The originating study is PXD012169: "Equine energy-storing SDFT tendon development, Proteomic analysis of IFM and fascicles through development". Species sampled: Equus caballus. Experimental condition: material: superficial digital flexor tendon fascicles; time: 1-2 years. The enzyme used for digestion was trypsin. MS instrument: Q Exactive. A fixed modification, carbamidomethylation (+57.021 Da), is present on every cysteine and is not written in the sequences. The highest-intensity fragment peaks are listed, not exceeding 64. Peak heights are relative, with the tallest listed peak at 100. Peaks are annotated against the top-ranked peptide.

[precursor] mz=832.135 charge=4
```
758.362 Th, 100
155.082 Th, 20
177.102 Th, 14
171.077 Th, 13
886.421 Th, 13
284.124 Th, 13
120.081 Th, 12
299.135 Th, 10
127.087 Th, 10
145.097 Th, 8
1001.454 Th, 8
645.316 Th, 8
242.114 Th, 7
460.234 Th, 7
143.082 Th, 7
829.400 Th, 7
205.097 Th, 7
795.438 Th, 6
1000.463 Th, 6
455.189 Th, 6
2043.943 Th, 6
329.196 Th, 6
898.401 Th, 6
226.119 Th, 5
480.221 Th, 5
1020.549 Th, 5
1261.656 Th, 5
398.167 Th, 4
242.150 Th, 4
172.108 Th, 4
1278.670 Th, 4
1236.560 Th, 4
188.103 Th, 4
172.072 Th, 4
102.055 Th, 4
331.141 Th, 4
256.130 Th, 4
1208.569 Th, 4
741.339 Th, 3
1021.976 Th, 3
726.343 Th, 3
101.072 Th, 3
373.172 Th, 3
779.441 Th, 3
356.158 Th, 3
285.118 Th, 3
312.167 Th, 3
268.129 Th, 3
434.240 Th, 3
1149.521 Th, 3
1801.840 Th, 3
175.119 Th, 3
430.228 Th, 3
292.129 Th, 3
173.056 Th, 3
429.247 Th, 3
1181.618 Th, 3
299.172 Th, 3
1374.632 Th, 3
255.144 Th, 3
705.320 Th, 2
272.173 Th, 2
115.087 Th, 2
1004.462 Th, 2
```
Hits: not identified
Observed mass: 3324.511 Da